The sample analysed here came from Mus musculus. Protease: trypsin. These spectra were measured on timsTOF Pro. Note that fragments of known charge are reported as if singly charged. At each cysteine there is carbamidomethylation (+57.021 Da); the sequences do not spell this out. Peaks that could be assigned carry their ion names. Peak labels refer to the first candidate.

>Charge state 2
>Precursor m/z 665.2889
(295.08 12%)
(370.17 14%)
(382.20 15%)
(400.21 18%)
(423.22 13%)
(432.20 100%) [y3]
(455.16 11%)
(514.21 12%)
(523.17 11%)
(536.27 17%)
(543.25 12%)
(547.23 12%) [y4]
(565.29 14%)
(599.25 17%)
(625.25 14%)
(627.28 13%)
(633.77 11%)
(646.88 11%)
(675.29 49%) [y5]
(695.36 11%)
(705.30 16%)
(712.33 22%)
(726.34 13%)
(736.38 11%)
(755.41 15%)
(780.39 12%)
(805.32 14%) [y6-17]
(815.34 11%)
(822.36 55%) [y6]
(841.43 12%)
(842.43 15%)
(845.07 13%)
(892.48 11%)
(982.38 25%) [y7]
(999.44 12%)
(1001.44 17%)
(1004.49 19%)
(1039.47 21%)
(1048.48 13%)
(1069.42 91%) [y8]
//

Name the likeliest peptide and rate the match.
1) LFSCFQDPCR (99%)

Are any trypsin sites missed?
No.

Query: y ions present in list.
y3, y4, y5, y6, y7 and y8.

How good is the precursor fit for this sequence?
Against the calculated m/z of 665.2894, the error is -0.7 ppm.